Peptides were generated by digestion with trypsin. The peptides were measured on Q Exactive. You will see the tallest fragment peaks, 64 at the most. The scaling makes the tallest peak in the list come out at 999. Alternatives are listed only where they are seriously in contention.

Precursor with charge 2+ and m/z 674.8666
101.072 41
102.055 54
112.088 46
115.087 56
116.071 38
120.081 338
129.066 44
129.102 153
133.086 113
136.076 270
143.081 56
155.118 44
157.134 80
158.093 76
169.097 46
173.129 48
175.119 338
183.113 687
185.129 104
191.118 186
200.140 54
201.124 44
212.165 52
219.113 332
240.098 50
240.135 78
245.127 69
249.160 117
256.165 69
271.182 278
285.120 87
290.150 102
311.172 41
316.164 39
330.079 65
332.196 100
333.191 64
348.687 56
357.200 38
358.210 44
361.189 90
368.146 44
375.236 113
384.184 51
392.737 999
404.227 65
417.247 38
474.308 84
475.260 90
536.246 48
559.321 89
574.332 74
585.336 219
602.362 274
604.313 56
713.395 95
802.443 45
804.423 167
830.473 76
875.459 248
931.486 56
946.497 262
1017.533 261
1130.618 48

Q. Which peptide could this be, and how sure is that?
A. FAIAAAETVAASAR (confident, 99%)

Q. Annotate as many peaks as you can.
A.
* 175.119 = y1
* 333.191 = y3
* 404.227 = y4
* 475.260 = y5
* 574.332 = y6
* 804.423 = y8
* 875.459 = y9
* 946.497 = y10
* 1017.533 = y11
* 1130.618 = y12
* 219.113 = b2
* 332.196 = b3
* 158.093 = y1-NH3
* 316.164 = y3-NH3
* 191.118 = a2
* 256.165 = internal AIA
* 102.055 = Imm-E
* 112.088 = Imm-R-NH3
* 120.081 = Imm-F

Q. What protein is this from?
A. Magnesium chelatase (MSMEG_5512, A0R3L1), residues 306 to 319; it is shared, with other genes numbering 1.

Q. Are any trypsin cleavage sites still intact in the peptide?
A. No site was missed.

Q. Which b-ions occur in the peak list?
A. b2 and b3.